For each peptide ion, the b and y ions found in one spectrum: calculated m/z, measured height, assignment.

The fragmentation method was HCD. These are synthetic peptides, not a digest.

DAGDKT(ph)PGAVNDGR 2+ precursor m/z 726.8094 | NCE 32
175.119	40	y1
187.071	50	b2
232.140	250	y2
244.093	20	b3
347.167	10	y3
359.120	130	b4
393.199	40	y8++
461.210	70	y4
487.215	130	b5
547.753	100	y10++
560.279	80	y5
605.267	20	y11++
631.316	60	y6
633.777	70	y12++
668.229	110	b6
688.337	70	y7
785.390	999	y8
966.404	30	y9
1221.478	40	b12

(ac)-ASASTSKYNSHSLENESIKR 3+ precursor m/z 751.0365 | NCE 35
175.119	639	y1
201.087	709	b2
272.124	450	b3
303.214	110	y2
359.156	150	b4
416.298	50	y3
503.330	340	y4
520.238	20	b10++
538.291	70	y9++
588.768	80	b11++
606.820	150	y10++
650.336	80	y11++
675.331	30	b7
707.358	190	y12++
746.416	529	y6
753.347	40	b14++
788.889	300	y13++
838.394	40	b8
852.937	200	y14++
875.458	599	y7
896.453	330	y15++
946.977	270	y16++
952.437	60	b9
988.542	559	y8
990.493	450	y17++
1026.011	110	y18++
1039.469	120	b10
1069.527	90	y19++
1075.574	999	y9
1212.633	230	y10
1299.665	160	y11
1413.708	140	y12
1576.771	80	y13

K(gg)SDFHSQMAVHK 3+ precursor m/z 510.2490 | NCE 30
147.113	400	y1
284.172	340	y2
330.177	60	b2
365.169	120	b5++
383.240	70	y3
400.708	160	y7++
408.685	40	b6++
445.204	140	b3
454.277	110	y4
469.237	170	y8++
472.715	60	b7++
538.235	50	b8++
542.771	440	y9++
573.753	170	b9++
585.318	250	y5
592.273	170	b4
600.285	420	y10++
623.288	70	b10++
643.801	999	y11++
691.817	100	b11++
713.376	120	y6
729.331	90	b5
800.408	480	y7
937.467	50	y8
1146.500	40	b9
1245.568	90	b10

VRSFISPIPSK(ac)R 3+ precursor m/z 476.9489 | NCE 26
175.119	10	y1
265.158	240	y4++
345.700	40	b6++
370.227	20	y6++
394.227	230	b7++
432.257	50	y3
490.277	30	b4
529.309	999	y4
603.361	60	b5
642.393	20	y5
690.393	280	b6
739.446	60	y6
900.530	80	b8